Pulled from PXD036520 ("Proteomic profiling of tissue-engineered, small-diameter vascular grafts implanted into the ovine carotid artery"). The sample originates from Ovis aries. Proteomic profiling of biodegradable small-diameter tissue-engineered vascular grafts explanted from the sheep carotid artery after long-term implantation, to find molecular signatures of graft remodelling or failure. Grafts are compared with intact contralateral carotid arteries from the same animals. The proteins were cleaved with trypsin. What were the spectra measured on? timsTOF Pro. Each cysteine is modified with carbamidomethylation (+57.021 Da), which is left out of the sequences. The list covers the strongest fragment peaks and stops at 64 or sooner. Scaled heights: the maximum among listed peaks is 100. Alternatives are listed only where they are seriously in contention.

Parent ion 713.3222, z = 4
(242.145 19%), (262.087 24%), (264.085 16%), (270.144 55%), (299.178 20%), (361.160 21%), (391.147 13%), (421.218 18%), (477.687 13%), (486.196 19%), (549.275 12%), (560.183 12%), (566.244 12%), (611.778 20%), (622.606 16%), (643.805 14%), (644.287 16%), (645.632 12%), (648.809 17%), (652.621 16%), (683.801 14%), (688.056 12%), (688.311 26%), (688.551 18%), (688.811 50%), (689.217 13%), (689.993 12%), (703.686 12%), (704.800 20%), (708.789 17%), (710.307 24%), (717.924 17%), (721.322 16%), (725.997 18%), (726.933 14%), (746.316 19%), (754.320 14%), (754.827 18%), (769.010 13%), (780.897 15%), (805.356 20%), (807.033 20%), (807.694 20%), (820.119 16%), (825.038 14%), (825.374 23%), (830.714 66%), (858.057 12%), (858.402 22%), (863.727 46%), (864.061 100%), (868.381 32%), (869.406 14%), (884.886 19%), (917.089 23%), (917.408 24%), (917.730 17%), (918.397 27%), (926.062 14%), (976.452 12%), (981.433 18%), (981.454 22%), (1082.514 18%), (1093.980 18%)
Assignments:
- b2, 262.087
- b3, 361.160
- b9^2+, 486.196
- y4, 549.275
- y24^4+, 688.056
- y24^4+ iso1, 688.311
- y6, 721.322
- y21^3+, 807.033
- y22^3+, 830.714
- y23^3+, 863.727
- y23^3+ iso1, 864.061
- y7, 868.381
- b16^2+, 884.886
- y24^3+, 917.089
- y8, 981.454
- y9, 1082.514
- b20^2+, 1093.980
Rank 1: TCVADESHAGCDKSLHTLFGDELCK
Confidence: probable
Mass error: +6.2 ppm | Neutral mass: 2849.260 Da